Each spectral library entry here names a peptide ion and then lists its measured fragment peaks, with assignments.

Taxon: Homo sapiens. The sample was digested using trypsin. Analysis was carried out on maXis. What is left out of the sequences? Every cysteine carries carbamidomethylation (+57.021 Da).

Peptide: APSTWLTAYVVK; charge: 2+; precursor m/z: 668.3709
<peaks>
    mz:196.093 int:7
    mz:357.185 int:13
    mz:359.175 int:8
    mz:396.223 int:8
    mz:404.231 int:11
    mz:405.707 int:9
    mz:461.720 int:8
    mz:508.309 int:7 "y4"
    mz:515.943 int:8
    mz:516.263 int:11
    mz:525.742 int:8
    mz:529.768 int:8
    mz:531.804 int:11 "y9-H2O^2"
    mz:567.294 int:17
    mz:574.252 int:12
    mz:575.320 int:7 "y10-H2O^2"
    mz:575.795 int:18
    mz:578.342 int:9
    mz:580.254 int:10
    mz:584.317 int:10 "y10^2"
    mz:594.313 int:8
    mz:616.339 int:10
    mz:633.355 int:20
    mz:638.340 int:12 "b6-H2O"
    mz:644.347 int:7
    mz:647.361 int:18
    mz:659.869 int:16
    mz:670.319 int:13
    mz:680.400 int:36 "y6"
    mz:683.975 int:7
    mz:713.439 int:18
    mz:722.409 int:9
    mz:728.374 int:9
    mz:732.150 int:8
    mz:745.843 int:7
    mz:748.794 int:10
    mz:772.008 int:8
    mz:778.387 int:12
    mz:793.489 int:54 "y7"
    mz:818.794 int:10
    mz:906.439 int:9
    mz:961.483 int:14
    mz:962.555 int:8
    mz:964.508 int:18
    mz:979.561 int:23 "y8"
    mz:984.451 int:8
    mz:989.526 int:9
    mz:1029.534 int:8
    mz:1047.527 int:8
    mz:1080.616 int:11 "y9"
    mz:1083.623 int:9
    mz:1086.580 int:15
    mz:1090.554 int:9 "b10"
    mz:1094.566 int:9
    mz:1095.604 int:23
    mz:1131.706 int:25
    mz:1159.756 int:8
    mz:1167.639 int:50 "y10"
    mz:1168.605 int:15
    mz:1264.635 int:78
    mz:1334.735 int:22
    mz:1336.728 int:100
    mz:1381.680 int:16
    mz:1872.958 int:11
</peaks>
Posterior probability: 99%

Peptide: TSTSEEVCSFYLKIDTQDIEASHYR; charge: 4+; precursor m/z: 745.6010
<peaks>
    mz:260.107 int:7 "VC internal"
    mz:345.159 int:7
    mz:447.180 int:7
    mz:476.228 int:9
    mz:500.236 int:6
    mz:510.226 int:9
    mz:546.242 int:10
    mz:557.310 int:9
    mz:562.272 int:10 "y4"
    mz:587.298 int:8
    mz:610.291 int:15 "y10^2"
    mz:633.308 int:28 "y5"
    mz:673.316 int:10 "y22^4"
    mz:693.671 int:7
    mz:731.383 int:8
    mz:749.363 int:7 "y18^3"
    mz:753.437 int:12
    mz:762.348 int:24 "y6"
    mz:770.368 int:10
    mz:796.409 int:12
    mz:834.094 int:7
    mz:862.400 int:18
    mz:874.433 int:6
    mz:889.376 int:9
    mz:898.093 int:11
    mz:908.407 int:6
    mz:932.098 int:17
    mz:990.469 int:16 "y8"
    mz:1035.983 int:8
    mz:1115.533 int:6
    mz:1139.585 int:12
    mz:1173.575 int:6
    mz:1174.070 int:12
    mz:1293.706 int:10
    mz:1334.616 int:6 "y11"
    mz:1389.152 int:13
    mz:1576.782 int:10
    mz:1638.772 int:9
    mz:1851.940 int:14 "y15"
    mz:1930.896 int:8
    mz:2014.001 int:7
    mz:2077.979 int:7
    mz:2081.020 int:8
    mz:2086.011 int:28 "y17"
    mz:2086.922 int:15 "b18-H2O"
    mz:2191.055 int:23
    mz:2246.061 int:100 "y18"
    mz:2344.130 int:36
    mz:2387.176 int:55
    mz:2474.163 int:43 "y20"
    mz:2502.280 int:31
    mz:2603.251 int:31 "y21"
    mz:2690.258 int:57 "y22"
    mz:2755.274 int:29
    mz:2761.379 int:9
    mz:2773.282 int:35 "y23-H2O"
    mz:2791.275 int:54 "y23"
    mz:2841.358 int:20
    mz:2877.297 int:14
    mz:2943.386 int:37
    mz:2977.410 int:30
    mz:2980.485 int:32
    mz:2987.342 int:16
    mz:3117.512 int:9
</peaks>
Posterior probability: 99%

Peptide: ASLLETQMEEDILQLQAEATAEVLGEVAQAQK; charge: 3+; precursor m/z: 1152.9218
<peaks>
    mz:346.211 int:30 "y3"
    mz:385.248 int:14 "b4"
    mz:456.256 int:18 "y4-H2O"
    mz:474.267 int:74 "y4"
    mz:486.278 int:16
    mz:545.301 int:33 "y5"
    mz:546.311 int:13
    mz:597.334 int:15 "b6-H2O"
    mz:644.381 int:18 "y6"
    mz:684.370 int:26
    mz:743.395 int:44 "b7"
    mz:770.379 int:14
    mz:773.424 int:19 "y7"
    mz:830.440 int:87 "y8"
    mz:874.426 int:20 "b8"
    mz:943.521 int:53 "y9"
    mz:957.983 int:13
    mz:967.472 int:14
    mz:969.450 int:19
    mz:1005.453 int:15
    mz:1032.148 int:14
    mz:1042.591 int:13 "y10"
    mz:1043.603 int:34
    mz:1048.546 int:16
    mz:1108.542 int:21
    mz:1132.534 int:20 "b10"
    mz:1147.917 int:14
    mz:1150.028 int:15
    mz:1171.620 int:35 "y11"
    mz:1192.898 int:14
    mz:1206.046 int:14
    mz:1217.634 int:14
    mz:1242.669 int:30 "y12"
    mz:1247.539 int:17 "b11"
    mz:1250.633 int:13
    mz:1258.126 int:43
    mz:1287.858 int:18
    mz:1305.650 int:13
    mz:1342.600 int:14 "b12-H2O"
    mz:1343.705 int:16 "y13"
    mz:1346.884 int:18
    mz:1360.642 int:15 "b12"
    mz:1381.874 int:13
    mz:1386.711 int:14
    mz:1415.745 int:35
    mz:1474.730 int:22
    mz:1511.779 int:20
    mz:1543.833 int:18
    mz:1601.791 int:18 "b14"
    mz:1615.834 int:13
    mz:1802.930 int:17
    mz:2114.040 int:15 "b19"
    mz:2164.176 int:21
    mz:2268.095 int:100 "b21-H2O"
    mz:2289.817 int:19
    mz:2398.167 int:18 "b22-NH3"
    mz:2415.163 int:38 "b22"
    mz:2732.383 int:17
    mz:2774.421 int:16
    mz:2915.462 int:13
    mz:3009.509 int:15
    mz:3071.645 int:31
    mz:3251.594 int:27
    mz:4418.150 int:15
</peaks>
Posterior probability: 99%